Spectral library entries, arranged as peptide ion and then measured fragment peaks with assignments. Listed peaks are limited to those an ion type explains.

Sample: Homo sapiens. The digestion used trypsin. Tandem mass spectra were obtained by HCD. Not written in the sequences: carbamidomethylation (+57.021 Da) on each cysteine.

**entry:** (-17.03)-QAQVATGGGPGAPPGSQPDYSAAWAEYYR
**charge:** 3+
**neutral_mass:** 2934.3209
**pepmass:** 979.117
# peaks
picco 213.086: 12 internal-PD
picco 252.135: 8 internal-PPG
picco 311.135: 100 b3
picco 338.181: 10 y2
picco 339.165: 9 internal-PPGS
picco 370.170: 10 internal-PGSQ
picco 382.209: 37 a4
picco 410.204: 77 b4
picco 467.225: 48 internal-PPGSQ
picco 481.241: 46 b5
picco 501.247: 17 y3
picco 564.281: 15 b6-H2O
picco 582.289: 24 b6
picco 621.300: 21 b7-H2O
picco 630.285: 13 y4
picco 679.307: 13 b8-NH3
picco 696.337: 17 b8
picco 701.325: 27 y5
picco 735.345: 14 b9-H2O
picco 753.357: 17 b9
picco 887.406: 36 y6
picco 889.412: 19 b11-H2O
picco 907.415: 11 b11
picco 930.916: 13 y16++
picco 931.422: 20 y16++ isotope
picco 958.449: 27 y7
picco 960.450: 19 b12-H2O
picco 970.446: 20 y17-H2O++
picco 1029.488: 21 y8
picco 1091.979: 10 y20++
picco 1116.515: 28 y9
picco 1279.577: 30 y10
picco 1394.593: 10 y11
picco 1491.658: 95 y12
picco 1860.798: 13 y16
picco 1957.891: 16 y17
Estimated confidence: almost certain